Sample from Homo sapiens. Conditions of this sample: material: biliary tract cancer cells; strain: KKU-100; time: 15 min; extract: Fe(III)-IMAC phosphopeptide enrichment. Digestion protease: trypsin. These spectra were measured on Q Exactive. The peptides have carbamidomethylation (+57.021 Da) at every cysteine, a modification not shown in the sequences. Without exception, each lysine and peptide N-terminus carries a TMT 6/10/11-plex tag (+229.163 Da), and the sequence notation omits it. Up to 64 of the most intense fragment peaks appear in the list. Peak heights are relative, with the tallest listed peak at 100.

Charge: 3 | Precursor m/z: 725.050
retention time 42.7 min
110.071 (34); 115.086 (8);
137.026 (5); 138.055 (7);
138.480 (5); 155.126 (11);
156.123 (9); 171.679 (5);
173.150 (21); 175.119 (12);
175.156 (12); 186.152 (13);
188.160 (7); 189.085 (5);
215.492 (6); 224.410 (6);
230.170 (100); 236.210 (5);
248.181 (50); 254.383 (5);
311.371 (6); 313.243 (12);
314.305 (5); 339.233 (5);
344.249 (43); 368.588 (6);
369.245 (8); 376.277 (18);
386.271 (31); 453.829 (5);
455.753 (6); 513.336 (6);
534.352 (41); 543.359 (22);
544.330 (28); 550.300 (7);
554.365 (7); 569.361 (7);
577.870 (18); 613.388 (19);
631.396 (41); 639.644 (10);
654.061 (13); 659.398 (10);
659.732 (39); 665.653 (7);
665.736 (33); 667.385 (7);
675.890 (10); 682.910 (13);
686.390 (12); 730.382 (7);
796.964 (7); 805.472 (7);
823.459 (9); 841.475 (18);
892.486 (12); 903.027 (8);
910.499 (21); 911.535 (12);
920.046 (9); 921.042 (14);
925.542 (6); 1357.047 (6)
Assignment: RPATADS[+79.9663]PKPS[+79.9663]AK (confidence 0.95)
Modifications: phosphorylation on S7 and phosphorylation on S11
Elemental formula: C80[13C]12H158N21[15N]3O31P2
Calculated monoisotopic mass: 2172.1314 Da
Matched intensity: 29%
Bonds covered: 4 of 12
Protein's organism: Homo sapiens
Residues the ladder does not order: P2-A3, T4-D6, S7-A12
Peak assignments: 376.277: y1 | 386.271: b1 | 554.365: b3 | 841.475: b6 | 613.388: y4-98 | 534.352: y6-98^2 | 823.459: b6-18 | 910.499: b7-98 | 455.753: b7-98^2 | 682.910: b9-98^2 | 230.170: cleaved tag